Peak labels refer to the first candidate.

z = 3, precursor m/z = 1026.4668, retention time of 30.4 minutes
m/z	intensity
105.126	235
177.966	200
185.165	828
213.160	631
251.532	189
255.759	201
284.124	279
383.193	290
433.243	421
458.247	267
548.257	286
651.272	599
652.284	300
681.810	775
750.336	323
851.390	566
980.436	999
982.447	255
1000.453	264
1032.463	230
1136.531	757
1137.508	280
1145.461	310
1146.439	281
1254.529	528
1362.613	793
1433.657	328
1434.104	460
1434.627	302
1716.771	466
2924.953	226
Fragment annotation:
- 433.243: y4
- 548.257: y5
- 651.272: y6
- 750.336: y7
- 851.390: y8
- 980.436: y9
- 1136.531: y11
- 1362.613: y13
- 681.810: y13++
- 213.160: b2
- 458.247: b4
- 185.165: a2
- 284.124: int. PEG
- 383.193: int. PEGV
Leading candidate: LVMNLGYSHPVEMEDPEGVETVCDGQTK
Chance of being right: 90%
Calculated mass: 3076.3828 Da
Share of listed intensity explained: 61%
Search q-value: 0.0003

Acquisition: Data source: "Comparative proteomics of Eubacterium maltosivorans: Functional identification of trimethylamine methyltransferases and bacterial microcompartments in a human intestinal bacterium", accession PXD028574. Source organism: Eubacterium maltosivorans. The digest was prepared with trypsin. Acquisition: HCD on Orbitrap Exploris 480.